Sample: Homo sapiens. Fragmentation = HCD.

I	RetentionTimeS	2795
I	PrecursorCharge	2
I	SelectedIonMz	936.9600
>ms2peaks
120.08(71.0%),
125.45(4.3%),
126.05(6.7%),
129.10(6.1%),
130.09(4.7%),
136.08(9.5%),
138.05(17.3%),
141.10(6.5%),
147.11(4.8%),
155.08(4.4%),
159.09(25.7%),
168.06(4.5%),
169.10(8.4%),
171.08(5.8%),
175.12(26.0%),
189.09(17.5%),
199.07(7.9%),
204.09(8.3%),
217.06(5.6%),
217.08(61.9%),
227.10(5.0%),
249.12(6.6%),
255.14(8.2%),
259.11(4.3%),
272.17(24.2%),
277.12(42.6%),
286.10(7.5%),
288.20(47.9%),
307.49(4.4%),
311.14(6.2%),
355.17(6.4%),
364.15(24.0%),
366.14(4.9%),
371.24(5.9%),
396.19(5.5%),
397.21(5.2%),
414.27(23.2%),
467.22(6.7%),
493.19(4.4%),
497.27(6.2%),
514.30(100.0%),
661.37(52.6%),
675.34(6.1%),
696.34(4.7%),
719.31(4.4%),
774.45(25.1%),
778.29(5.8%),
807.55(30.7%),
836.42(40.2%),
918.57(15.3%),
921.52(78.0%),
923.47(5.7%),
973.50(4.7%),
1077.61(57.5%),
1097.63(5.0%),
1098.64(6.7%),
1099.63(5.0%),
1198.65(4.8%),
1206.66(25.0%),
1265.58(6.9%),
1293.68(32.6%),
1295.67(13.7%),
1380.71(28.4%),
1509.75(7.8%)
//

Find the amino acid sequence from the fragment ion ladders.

The neutral mass is 1871.905 Da for the 2+ precursor at m/z 936.9600.

y-ion ladder, read starting at the C-terminus, from H2O plus a proton (19.018):
y1 175.12: +156.10 = R
y2 288.20: +113.08 = L/I
y4 514.30: +226.10 = a mass that would fit E + P
y5 661.37: +147.07 = F
y6 774.45: +113.08 = L/I
y7 921.52: +147.07 = F
y? 1077.61: +156.09 = a mass that would fit R, or G + V
y? 1206.66: +129.05 = E
y? 1293.68: +87.02 = S
y? 1380.71: +87.03 = S
y? 1509.75: +129.04 = E
From: last y ion; to: whole peptide (MH+); difference: 363.16 = a gap (residues unknown)

b ladder as read from the N-terminus, with a proton (1.007) as the base:
b2 217.08: +216.07 = a mass that would fit D + T, or E + S
b3 364.15: +147.07 = F
b4 493.19: +129.04 = E

Reading, N- to C-terminus: [216.07 Da]FESSE[156.09 Da]FLF[226.10 Da]LR (unresolved stretches are given as masses). Read L as L or I.

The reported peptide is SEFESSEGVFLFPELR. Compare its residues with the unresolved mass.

216.07 = SE (calculated 216.075)
156.09 = GV (calculated 156.090)
226.10 = PE (calculated 226.095)
Calculated mass 1871.894 Da; observed 1871.905 Da.

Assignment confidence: probable, 90%
Marked peaks:
mz,ion
120.08,immonium F
175.12,y1
189.09,a2
199.07,b2-H2O
217.08,b2
227.10,internal-PE
249.12,internal-EF-CO
259.11,internal-EF-H2O
277.12,internal-EF
288.20,y2
364.15,b3
493.19,b4
497.27,y4-NH3
514.30,y4
661.37,y5
774.45,y6
778.29,b7-H2O
921.52,y7
1077.61,y9
1206.66,y10
1293.68,y11
1380.71,y12
1509.75,y13